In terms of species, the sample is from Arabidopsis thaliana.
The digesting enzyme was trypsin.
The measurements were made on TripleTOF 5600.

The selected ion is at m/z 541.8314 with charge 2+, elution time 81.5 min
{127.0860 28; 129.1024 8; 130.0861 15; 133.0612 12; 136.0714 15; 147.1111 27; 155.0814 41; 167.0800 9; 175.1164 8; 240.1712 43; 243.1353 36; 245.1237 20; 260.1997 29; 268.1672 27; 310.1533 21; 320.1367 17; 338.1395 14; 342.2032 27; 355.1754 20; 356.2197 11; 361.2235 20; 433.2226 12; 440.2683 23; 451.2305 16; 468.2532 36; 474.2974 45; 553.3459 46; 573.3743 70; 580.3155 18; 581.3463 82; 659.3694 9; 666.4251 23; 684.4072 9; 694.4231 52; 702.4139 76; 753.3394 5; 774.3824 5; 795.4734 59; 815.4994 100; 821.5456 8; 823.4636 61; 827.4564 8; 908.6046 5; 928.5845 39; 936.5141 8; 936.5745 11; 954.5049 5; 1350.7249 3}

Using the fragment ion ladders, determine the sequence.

The precursor ion at m/z 541.8314 carries charge 2+, so its neutral mass is 1081.648 Da.

Start at 19.018 (water plus a proton) and follow the y series from the C-terminus:
y1 175.1164: +156.0986 = R
y3 361.2235: +186.1071 = perhaps S + V (order unknown)
y4 474.2974: +113.0739 = L/I
y5 573.3743: +99.0769 = V
y6 702.4139: +129.0396 = E
y7 815.4994: +113.0855 = L/I
y8 928.5845: +113.0851 = L/I
Last y ion to MH+: 154.07 = perhaps G + P (order unknown)

b ladder (N-terminus first), start = proton (1.007):
b2 155.0814: +154.0741 = perhaps G + P (order unknown)
b3 268.1672: +113.0858 = L/I

Together the steps give [gap 154.0741]LLEVL[gap 186.1071]R, with each open stretch written as its mass. Any L could be I.

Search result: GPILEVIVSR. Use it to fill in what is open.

The gap of 154.0741 is GP, calculated 154.074.
The gap of 186.1071 is VS, calculated 186.100.
Calculated mass 1081.650 Da; observed 1081.648 Da.

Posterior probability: 99%
Peak labels: [(127.0860, "a2"), (155.0814, "b2"), (175.1164, "y1"), (240.1712, "a3"), (243.1353, "int. LE"), (245.1237, "y2-NH3"), (268.1672, "b3"), (342.2032, "int. LEV"), (356.2197, "int. ILE"), (361.2235, "y3"), (474.2974, "y4"), (573.3743, "y5"), (684.4072, "y6-H2O"), (702.4139, "y6"), (815.4994, "y7"), (928.5845, "y8")]